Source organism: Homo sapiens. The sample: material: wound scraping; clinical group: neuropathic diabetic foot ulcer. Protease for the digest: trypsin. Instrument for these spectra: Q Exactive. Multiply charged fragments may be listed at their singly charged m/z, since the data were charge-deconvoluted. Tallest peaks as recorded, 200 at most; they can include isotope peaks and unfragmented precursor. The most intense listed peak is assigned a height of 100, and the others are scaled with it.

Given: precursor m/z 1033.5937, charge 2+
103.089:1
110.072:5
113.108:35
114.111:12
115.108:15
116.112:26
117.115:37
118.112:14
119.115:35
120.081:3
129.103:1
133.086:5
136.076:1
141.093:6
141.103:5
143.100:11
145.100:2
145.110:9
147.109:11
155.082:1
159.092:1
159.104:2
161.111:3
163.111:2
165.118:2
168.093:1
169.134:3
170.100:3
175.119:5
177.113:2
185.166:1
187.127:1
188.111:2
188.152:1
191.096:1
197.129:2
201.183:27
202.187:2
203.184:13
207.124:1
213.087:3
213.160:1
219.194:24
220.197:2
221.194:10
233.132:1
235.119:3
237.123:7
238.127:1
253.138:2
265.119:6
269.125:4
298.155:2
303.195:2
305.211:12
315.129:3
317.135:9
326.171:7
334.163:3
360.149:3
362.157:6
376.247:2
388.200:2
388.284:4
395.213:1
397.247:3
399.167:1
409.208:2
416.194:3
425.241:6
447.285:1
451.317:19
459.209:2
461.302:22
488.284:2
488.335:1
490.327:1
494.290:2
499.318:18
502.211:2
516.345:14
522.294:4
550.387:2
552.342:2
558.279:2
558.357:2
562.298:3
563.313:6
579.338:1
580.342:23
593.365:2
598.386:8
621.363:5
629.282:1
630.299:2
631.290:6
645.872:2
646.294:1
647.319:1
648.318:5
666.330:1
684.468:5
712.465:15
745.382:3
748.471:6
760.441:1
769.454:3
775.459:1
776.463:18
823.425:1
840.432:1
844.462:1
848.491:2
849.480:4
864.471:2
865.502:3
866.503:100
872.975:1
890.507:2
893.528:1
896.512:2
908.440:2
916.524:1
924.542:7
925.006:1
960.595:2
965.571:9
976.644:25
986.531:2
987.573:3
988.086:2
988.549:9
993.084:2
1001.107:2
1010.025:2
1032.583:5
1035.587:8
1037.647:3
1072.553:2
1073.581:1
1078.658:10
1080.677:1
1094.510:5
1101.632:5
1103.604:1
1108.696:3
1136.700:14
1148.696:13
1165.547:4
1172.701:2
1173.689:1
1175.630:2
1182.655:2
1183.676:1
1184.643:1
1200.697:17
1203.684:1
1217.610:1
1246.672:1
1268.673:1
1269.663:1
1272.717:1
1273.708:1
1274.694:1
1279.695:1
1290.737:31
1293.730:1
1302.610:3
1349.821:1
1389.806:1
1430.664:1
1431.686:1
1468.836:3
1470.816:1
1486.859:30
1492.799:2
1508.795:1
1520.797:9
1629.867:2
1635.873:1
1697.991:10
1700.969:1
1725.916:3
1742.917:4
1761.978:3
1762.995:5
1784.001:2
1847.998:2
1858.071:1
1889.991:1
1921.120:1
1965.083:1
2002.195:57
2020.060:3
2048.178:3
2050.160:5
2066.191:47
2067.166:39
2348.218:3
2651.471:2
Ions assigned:
* 451.317 = y1 +K[iTRAQ8plex]
* 598.386 = y2 +F
* 769.454 = y4 +GN
* 866.503 = y5 +P
* 965.571 = y6 +V
* 1078.658 = y7 +L
* 1290.737 = y9 +PD
* 645.872 = y9++
* 1389.806 = y10 +V
* 1486.859 = y11 +P
* 580.342 = b2 +M[Oxidation]K[iTRAQ8plex]
* 776.463 = b4 +PV
* 988.549 = b6 +PD
* 1101.632 = b7 +L
* 1200.697 = b8 +V
* 1468.836 = b11 +PGN
* 849.480 = y5-NH3
* 1272.717 = y9-H2O
* 1273.708 = y9-NH3
* 516.345 = b2-CH4SO
* 563.313 = b2-NH3
* 712.465 = b4-CH4SO
* 924.542 = b6-CH4SO
* 1136.700 = b8-CH4SO
* 1183.676 = b8-NH3
* 552.342 = a2
* 748.471 = a4
* 1172.701 = a8
* 2066.191 = p
* 269.125 = internal PGN
* 326.171 = internal PDL
* 409.208 = internal PVPD
* 416.194 = internal PGNF
* 425.241 = internal VPDL
* 522.294 = internal PVPDL
* 621.363 = internal PVPDLV
* 305.211 = tag ion
* 113.108 = tag reporter
* 114.111 = tag reporter
* 115.108 = tag reporter
* 116.112 = tag reporter
* 117.115 = tag reporter
* 118.112 = tag reporter
* 119.115 = tag reporter
Putative peptide: M[Oxidation]K[iTRAQ8plex]PVPDLVPGNFK[iTRAQ8plex]
Estimated probability: 99%
Not ruled out: none found
Elemental formula: C81[13C]14H156N22[15N]2O24S
Precursor error: -6.1 ppm
Bond coverage: 9 of 12
Protein: Fibrinogen alpha chain (FGA, P02671)
Protein positions: 226-238
Protein's organism: Homo sapiens
Measured neutral mass: 2065.173 Da
Stretches of unproven order: M1-K2, P5-D6, G10-N11